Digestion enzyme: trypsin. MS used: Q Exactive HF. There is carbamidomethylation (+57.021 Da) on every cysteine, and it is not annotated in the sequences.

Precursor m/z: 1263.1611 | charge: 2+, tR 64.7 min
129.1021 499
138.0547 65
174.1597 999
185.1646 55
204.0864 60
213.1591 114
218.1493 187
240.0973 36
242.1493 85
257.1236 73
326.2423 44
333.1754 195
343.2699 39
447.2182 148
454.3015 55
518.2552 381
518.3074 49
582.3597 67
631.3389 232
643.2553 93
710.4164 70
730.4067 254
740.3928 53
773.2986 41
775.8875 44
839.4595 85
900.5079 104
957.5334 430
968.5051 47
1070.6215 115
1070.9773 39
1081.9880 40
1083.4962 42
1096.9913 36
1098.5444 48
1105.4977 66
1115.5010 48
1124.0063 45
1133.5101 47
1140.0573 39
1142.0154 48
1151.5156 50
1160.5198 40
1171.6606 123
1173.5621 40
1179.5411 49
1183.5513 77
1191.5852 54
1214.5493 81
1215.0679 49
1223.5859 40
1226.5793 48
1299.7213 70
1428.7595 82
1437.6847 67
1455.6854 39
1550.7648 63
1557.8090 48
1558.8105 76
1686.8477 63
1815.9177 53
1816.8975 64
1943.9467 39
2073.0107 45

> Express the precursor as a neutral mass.
2524.308 Da, which is the difference m/z − 1.00728 multiplied by 2.

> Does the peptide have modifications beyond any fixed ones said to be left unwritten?
Yes, report deamidation on N21.

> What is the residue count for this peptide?
23 residues long.

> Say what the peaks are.
- 129.1021: y1-H2O
- 185.1646: a2
- 213.1591: b2
- 218.1493: y2
- 242.1493: internal LQ
- 257.1236: internal QQ
- 326.2423: b3
- 333.1754: y3
- 447.2182: y4
- 454.3015: b4
- 518.2552: y5
- 582.3597: b5
- 631.3389: y6
- 710.4164: b6
- 730.4067: y7
- 839.4595: b7
- 900.5079: y9
- 957.5334: y10
- 968.5051: b8
- 1070.6215: y11
- 1171.6606: y12
- 1226.5793: b10
- 1299.7213: y13
- 1428.7595: y14
- 1437.6847: b12-H2O
- 1455.6854: b12
- 1550.7648: b13-H2O
- 1557.8090: y15
- 1558.8105: y15 iso1
- 1686.8477: y16
- 1943.9467: y18

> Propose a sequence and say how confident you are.
VILQQQEEEEQTIGGIVIANN(deam)AK
Estimated probability: 0.98

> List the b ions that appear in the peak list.
b2, b3, b4, b5, b6, b7, b8, b10 and b12.